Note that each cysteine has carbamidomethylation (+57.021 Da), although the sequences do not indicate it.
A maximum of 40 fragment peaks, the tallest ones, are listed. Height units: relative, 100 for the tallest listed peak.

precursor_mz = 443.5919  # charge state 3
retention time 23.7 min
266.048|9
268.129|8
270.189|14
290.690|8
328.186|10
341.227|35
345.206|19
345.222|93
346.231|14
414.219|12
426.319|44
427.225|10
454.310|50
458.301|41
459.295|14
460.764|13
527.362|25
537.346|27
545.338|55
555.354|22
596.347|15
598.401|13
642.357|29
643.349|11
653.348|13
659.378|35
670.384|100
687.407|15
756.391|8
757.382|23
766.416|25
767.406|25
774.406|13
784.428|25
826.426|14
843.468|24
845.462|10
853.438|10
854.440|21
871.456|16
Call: RIALTDNSLVAR
Conf.: 99%
PTMs: none; Error: -2.5 ppm; Explained intensity: 77%; Bond coverage: 8 of 11
Marked peaks: y3 (345.222), y4 (458.301), y5 (545.338), y6 (659.378), y7 (774.406), b2 (270.189), b3 (341.227), b4 (454.310), b5 (555.354), b6 (670.384), b7 (784.428), b8 (871.456), y6-NH3 (642.357), y7-H2O (756.391), y7-NH3 (757.382), b5-H2O (537.346), b7-H2O (766.416), b7-NH3 (767.406), b8-H2O (853.438), b8-H2O++ (427.225), a4 (426.319), a5 (527.362), a8 (843.468)

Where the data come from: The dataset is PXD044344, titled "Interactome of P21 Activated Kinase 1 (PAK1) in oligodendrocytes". Sample organism: Rattus norvegicus. Conditions of this sample: material: primary oligodendrocyte culture cells; treatment: anti-PAK1 immunoprecipitation; time: 4 days in vitro; extract: PAK1 immunoprecipitate, in-gel trypsin digest. Proteins were subjected to digestion with trypsin. Acquisition instrument: timsTOF Pro.